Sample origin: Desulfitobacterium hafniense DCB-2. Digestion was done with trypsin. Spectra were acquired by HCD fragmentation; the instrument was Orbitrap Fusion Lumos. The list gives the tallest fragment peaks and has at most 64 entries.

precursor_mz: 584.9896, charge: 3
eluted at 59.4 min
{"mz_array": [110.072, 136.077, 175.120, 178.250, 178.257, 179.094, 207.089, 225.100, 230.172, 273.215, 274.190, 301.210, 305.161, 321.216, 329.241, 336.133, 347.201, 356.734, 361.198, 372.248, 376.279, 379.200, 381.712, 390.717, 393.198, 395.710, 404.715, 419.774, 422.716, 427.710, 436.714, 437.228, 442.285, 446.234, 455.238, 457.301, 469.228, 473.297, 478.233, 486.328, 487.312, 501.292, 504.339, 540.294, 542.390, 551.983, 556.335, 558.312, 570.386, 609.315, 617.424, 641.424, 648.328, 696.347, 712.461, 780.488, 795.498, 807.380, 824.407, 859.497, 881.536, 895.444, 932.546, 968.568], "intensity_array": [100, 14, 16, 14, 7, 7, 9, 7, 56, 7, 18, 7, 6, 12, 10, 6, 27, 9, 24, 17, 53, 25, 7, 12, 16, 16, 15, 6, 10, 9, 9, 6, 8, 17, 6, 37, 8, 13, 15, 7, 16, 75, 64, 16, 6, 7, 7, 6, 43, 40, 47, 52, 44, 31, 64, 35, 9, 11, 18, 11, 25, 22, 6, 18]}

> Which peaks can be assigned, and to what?
imm H = 110.072, imm Y = 136.077, internal HS-H2O = 207.089, internal HS = 225.100, whole tag = 230.172, a1 = 273.215, b1 = 301.210, b2 = 372.248, y1 = 376.279, b5(2+) = 393.198, b6-H2O(2+) = 427.710, b6(2+) = 436.714, a3 = 473.297, b7-H2O(2+) = 478.233, y2-H2O = 486.328, y2-NH3 = 487.312, b3 = 501.292, y2 = 504.339, y3 = 617.424, b4 = 648.328, y4 = 780.488, y5 = 881.536, y6 = 968.568

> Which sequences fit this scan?
(+229.16)-AAEM(+15.99)HSTYLQK(+229.16)
Certainty: high, 99%
Lower-ranked matches: none close